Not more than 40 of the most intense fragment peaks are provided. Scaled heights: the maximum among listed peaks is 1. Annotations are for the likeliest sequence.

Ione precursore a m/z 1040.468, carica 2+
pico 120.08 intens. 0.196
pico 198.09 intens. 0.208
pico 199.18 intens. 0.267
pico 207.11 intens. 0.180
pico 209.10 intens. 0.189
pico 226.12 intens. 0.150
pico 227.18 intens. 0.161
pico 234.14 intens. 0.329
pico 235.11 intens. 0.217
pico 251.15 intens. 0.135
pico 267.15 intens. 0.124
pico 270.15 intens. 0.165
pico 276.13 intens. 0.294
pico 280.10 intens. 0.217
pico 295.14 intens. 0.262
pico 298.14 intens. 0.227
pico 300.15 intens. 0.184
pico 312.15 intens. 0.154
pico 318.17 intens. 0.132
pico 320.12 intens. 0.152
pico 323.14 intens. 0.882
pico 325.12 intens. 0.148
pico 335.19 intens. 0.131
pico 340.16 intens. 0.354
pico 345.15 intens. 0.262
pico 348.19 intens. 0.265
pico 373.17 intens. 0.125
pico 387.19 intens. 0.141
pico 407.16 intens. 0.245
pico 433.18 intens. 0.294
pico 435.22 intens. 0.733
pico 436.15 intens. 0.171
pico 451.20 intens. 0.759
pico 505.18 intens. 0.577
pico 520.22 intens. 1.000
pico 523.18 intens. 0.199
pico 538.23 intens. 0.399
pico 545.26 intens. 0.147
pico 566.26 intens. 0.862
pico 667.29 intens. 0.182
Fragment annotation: 234.14 y2 | 348.19 y3 | 435.22 y4 | 566.26 y5 | 323.14 b2 | 451.20 b3 | 538.23 b4 | 433.18 b3-18 | 520.22 b4-18 | 667.29 b5-18 | 295.14 a2 | 276.13 internal FQ | 300.15 internal DAI | 320.12 internal FGD | 373.17 internal GDLS | 407.16 internal SFGD | 120.08 immonium F
Peptide candidates:
1. (+27.99)-FFQSFGDLSSADAIMSNSK (confidence 40%)

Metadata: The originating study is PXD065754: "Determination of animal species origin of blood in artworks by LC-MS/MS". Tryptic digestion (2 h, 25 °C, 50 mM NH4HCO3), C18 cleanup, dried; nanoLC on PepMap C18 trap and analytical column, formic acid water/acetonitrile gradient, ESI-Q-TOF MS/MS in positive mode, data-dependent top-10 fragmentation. Experimental condition: extract: tryptic peptide digest. Digestion: trypsin. Spectra were acquired on timsTOF HT.